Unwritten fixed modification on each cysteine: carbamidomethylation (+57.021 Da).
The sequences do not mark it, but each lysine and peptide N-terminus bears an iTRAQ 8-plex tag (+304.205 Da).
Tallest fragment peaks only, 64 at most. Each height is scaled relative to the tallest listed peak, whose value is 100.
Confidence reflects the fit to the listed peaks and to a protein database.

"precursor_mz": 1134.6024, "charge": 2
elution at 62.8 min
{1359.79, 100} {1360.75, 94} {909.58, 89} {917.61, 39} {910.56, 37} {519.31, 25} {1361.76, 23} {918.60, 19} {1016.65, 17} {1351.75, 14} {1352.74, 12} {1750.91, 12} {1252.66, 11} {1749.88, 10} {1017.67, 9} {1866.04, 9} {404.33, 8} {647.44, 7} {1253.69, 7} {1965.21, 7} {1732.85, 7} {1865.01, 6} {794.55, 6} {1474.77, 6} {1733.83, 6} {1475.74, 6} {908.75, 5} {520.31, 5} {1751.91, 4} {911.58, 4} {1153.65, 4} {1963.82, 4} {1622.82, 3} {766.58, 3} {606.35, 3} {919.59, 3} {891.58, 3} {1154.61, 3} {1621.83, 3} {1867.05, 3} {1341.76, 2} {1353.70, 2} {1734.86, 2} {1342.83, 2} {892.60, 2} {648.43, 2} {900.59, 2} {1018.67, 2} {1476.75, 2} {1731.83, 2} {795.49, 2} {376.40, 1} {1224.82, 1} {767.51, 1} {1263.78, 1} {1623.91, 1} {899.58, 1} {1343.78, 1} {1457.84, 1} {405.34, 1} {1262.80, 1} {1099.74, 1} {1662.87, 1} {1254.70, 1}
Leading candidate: VDQFDPFVVPTISAICR
Certainty: confident
PTMs: only the fixed ones; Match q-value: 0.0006; From protein: DNA primase (Prim1, A0A8I6AML7); Position in protein: 394-410; Residues the ladder does not order: D2-Q3, P6-F7, P10-I12, S13-R17
Ions assigned: 376.40 = a1 | 404.33 = b1 | 405.34 = b1 M+1 | 519.31 = y4 or b2 | 606.35 = y5 | 647.44 = b3 | 648.43 = b3 M+1 | 766.58 = a4 | 794.55 = b4 | 795.49 = b4 M+1 | 891.58 = b5-H2O | 909.58 = b5 | 910.56 = b5 M+1 | 917.61 = y8 | 918.60 = y8 M+1 | 1016.65 = y9 | 1017.67 = y9 M+1 | 1153.65 = b7 | 1154.61 = b7 M+1 | 1252.66 = b8 | 1253.69 = b8 M+1 | 1341.76 = y12-H2O | 1351.75 = b9 | 1352.74 = b9 M+1 | 1359.79 = y12 | 1360.75 = y12 M+1 | 1474.77 = y13 | 1475.74 = y13 M+1 | 1621.83 = y14 | 1622.82 = y14 M+1 | 1662.87 = b12 | 1749.88 = y15 or b13 | 1865.01 = y16 | 1866.04 = y16 M+1

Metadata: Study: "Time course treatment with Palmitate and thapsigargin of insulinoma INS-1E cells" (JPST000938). The sample was obtained from Rattus rattus. Recorded for this sample: material: INS-1E insulinoma cells; strain: INS-1E. The protein sample was treated with trypsin for digestion. MS2 spectra: CID, acquired on LTQ Orbitrap Velos. Fragment tolerance: 0.5 m/z.